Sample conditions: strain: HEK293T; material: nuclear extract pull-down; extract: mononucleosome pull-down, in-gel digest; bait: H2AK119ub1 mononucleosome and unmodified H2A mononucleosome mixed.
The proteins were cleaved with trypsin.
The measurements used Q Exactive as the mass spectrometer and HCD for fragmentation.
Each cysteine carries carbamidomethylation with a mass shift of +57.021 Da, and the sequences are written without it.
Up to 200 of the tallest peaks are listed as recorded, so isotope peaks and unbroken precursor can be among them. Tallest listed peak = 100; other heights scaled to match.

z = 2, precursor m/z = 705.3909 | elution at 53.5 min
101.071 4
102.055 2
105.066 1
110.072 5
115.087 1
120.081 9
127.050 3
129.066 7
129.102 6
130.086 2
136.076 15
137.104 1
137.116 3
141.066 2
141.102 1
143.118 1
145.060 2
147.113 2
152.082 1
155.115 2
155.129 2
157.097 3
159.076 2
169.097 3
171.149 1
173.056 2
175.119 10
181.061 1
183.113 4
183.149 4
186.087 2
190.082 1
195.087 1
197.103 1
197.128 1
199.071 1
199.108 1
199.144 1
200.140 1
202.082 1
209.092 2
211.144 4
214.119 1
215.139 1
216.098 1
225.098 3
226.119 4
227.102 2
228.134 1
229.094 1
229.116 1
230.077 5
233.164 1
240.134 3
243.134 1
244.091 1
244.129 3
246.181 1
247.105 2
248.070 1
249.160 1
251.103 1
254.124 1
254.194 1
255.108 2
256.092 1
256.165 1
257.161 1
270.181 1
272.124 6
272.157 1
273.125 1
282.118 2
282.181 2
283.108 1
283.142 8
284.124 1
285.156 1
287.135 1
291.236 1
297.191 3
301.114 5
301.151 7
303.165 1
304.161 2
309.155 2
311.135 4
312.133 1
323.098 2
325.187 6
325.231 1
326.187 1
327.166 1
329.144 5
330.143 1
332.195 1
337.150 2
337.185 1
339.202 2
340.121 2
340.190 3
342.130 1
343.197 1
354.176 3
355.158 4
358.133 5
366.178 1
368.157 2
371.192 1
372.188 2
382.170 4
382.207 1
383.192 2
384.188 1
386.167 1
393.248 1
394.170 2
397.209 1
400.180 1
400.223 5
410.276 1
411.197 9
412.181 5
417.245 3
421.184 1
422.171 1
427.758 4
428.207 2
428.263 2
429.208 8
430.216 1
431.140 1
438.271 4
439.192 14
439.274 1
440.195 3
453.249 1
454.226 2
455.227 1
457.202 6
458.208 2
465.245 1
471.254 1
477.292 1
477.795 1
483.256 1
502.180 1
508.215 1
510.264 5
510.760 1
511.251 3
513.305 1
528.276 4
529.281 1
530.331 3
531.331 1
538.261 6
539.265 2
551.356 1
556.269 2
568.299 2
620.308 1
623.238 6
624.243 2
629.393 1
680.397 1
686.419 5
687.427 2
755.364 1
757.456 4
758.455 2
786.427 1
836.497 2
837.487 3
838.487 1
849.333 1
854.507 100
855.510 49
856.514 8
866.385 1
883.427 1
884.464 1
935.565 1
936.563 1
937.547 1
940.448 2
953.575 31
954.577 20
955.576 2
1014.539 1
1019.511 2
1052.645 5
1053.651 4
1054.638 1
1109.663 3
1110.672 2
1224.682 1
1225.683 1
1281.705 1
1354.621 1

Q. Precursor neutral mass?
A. Taking the proton mass 1.00728 off the m/z and then multiplying by 2 gives 1408.767 Da.

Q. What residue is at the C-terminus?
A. Arginine (R).

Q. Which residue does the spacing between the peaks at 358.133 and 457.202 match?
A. Observed 99.069, residue mass 99.068, matched to valine (V).

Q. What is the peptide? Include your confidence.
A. GAGN[Deamidated]GVVPAGVILER
Reliability: 99%
Other candidates: none close

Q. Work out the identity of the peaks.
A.
| m/z | ion |
|---|---|
| 854.507 | y8 |
| 855.510 | y8+i |
| 953.575 | y9 |
| 954.577 | y9+i |
| 439.192 | b6-H2O |
| 175.119 | y1 |
| 856.514 | y8+2i |
| 429.208 | a6 |
| 129.066 | b2 |
| 129.102 | int GV-CO |
| 457.202 | b6 |
| 325.187 | int VPAG |
| 538.261 | b7-H2O |
| 272.124 | int N[Deamidated]GV |
| 329.144 | int GN[Deamidated]GV |
| 358.133 | b5 |
| 1052.645 | y10 |
| 686.419 | y6 |
| 301.114 | b4 |
| 400.223 | y3-NH3 |
| 230.077 | int GN[Deamidated]G |
| 427.758 | y8^2 |
| 101.071 | a2 |
| 226.119 | int PAG |
| 528.276 | a7 |
| 438.271 | int PAGVI |
| 1053.651 | y10+i |
| 757.456 | y7 |
| 530.331 | y4 |
| 837.487 | y8-NH3 |
| 169.097 | int PA |
| 417.245 | y3 |
| 157.097 | int GV |
| 440.195 | b6-H2O+i |
| 1109.663 | y11 |
| 955.576 | y9+2i |
| 1110.672 | y11+i |
| 428.263 | y8^2+i |
| 173.056 | int GN[Deamidated] |
| 186.087 | b3 |
| 145.060 | int GN[Deamidated]-CO |
| 304.161 | y2 |
| 102.055 | imm(E) |
| 556.269 | b7 |
| 687.427 | y6+i |
| 340.121 | b5-H2O |
| 836.497 | y8-H2O |
| 539.265 | b7-H2O+i |
| 758.455 | y7+i |
| 458.208 | b6+i |
| 215.139 | int LE-CO |
| 330.143 | a5 |
| 430.216 | a6+i |
| 171.149 | int VV-CO |
| 477.292 | y9^2 |
| 141.102 | int PA-CO |
| 228.134 | int AGV |
| 838.487 | y8-NH3+i |
| 243.134 | int LE |
| 197.128 | int VP |
| 199.144 | int VV |
| 371.192 | int N[Deamidated]GVV |
| 529.281 | a7+i |
| 477.795 | y9^2+i |
| 531.331 | y4+i |
| 326.187 | int VPAG+i |
| 513.305 | y4-NH3 |
| 629.393 | y5 |
| 551.356 | int PAGVIL |
| 256.165 | int GVV |
| 244.091 | int AGN[Deamidated] |
| 1281.705 | y13 |
| 439.274 | int PAGVI+i |
| 273.125 | int N[Deamidated]GV+i |
| 287.135 | y2-NH3 |
| 270.181 | int GVI |
| 936.563 | y9-H2O+i |
| 1224.682 | y12 |
| 935.565 | y9-H2O |

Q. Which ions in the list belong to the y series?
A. y1, y2, y3, y4, y5, y6, y7, y8, y9, y10, y11, y12 and y13.

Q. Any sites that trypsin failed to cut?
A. None.

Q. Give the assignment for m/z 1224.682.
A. That's y12 at m/z 1224.682, in other words the last 12 residues (NGVVPAGVILER), charge 1+.

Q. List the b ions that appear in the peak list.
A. b2, b3, b4, b5, b6 and b7.